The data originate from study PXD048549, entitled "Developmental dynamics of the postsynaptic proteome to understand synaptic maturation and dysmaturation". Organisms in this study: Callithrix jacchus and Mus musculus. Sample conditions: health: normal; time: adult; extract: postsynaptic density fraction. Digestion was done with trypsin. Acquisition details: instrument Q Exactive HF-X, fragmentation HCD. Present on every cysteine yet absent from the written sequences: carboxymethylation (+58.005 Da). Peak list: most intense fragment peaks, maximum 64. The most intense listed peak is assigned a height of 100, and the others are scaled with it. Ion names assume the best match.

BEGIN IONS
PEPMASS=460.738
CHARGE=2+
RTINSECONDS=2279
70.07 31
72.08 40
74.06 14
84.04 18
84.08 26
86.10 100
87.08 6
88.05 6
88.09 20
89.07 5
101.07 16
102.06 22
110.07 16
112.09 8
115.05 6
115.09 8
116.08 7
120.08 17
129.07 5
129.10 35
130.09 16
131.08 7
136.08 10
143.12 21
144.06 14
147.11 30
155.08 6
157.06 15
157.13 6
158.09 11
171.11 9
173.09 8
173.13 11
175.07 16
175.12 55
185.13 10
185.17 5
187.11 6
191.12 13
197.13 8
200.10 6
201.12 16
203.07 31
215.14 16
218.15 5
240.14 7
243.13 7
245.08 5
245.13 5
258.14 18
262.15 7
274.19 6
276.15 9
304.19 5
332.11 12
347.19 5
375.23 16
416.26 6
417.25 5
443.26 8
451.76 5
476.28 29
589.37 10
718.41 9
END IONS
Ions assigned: {"Imm-L/I": 86.10, "y1": 175.12, "Imm-V": 72.08, "b2": 203.07, "y4": 476.28, "Imm-E": 102.06, "Imm-E-H2O": 84.04, "a2": 175.07, "y3": 375.23, "Imm-T": 74.06, "b3": 332.11, "y1-NH3": 158.09, "y5": 589.37, "y6": 718.41, "Imm-R-NH3": 112.09, "y2": 274.19}
Candidate peptides:
* SDEITTVR: 0.99
Modified residues: none; Formula: C37H65N11O16; Share of listed intensity explained: 43%; Bond coverage: 6 of 7; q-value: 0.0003; Precursor neutral mass: 919.461 Da; Termini: one end was not made by the enzyme; Stretches of unproven order: S1-D2